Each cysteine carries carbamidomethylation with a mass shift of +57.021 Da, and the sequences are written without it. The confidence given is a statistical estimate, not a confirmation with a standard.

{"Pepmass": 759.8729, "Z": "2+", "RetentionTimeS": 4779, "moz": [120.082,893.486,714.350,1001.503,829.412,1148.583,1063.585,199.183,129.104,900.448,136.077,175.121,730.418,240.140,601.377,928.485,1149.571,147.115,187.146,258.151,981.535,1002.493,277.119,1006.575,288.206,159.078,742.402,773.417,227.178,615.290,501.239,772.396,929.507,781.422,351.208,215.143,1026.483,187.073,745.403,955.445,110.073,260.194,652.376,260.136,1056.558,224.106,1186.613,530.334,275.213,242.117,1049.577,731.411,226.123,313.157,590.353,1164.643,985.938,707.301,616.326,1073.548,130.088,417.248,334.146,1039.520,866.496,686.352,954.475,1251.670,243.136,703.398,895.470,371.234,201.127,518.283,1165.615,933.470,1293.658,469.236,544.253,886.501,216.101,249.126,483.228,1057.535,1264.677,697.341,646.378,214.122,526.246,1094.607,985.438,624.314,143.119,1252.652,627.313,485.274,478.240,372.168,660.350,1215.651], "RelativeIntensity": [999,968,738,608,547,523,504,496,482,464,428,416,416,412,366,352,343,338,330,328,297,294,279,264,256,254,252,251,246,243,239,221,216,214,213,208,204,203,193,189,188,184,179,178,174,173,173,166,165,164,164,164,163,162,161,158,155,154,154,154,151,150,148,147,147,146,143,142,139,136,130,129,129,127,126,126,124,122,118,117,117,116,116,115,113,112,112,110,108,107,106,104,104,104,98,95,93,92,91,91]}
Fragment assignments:
  147.115 y1
  351.208 y3
  652.376 y6
  781.422 y7
  928.485 y8
  1056.558 y9
  187.073 b2
  334.146 b3
  129.104 y1-H2O
  130.088 y1-NH3
  1039.520 y9-NH3
  159.078 a2
  120.082 imm(F)
Interpretation: GEFEQFESTIGFK
Match probability: 0.90
PTMs: none
Theoretical neutral mass: 1517.7038 Da
Mass error: +18.0 ppm
Cleavages seen: 8 of 12
From protein: Band 4.1-like protein 3 (EPB41L3, Q9Y2J2)
Location: 354-366
Order not fixed by the main ion series: G1-E2, S8-I10, G11-F12

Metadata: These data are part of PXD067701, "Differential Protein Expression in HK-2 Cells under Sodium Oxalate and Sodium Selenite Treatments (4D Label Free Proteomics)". Biological source: Homo sapiens. Sample details: strain: HK-2; material: cells. Proteins were cut into peptides with trypsin. Recorded with HCD fragmentation (instrument: Q Exactive).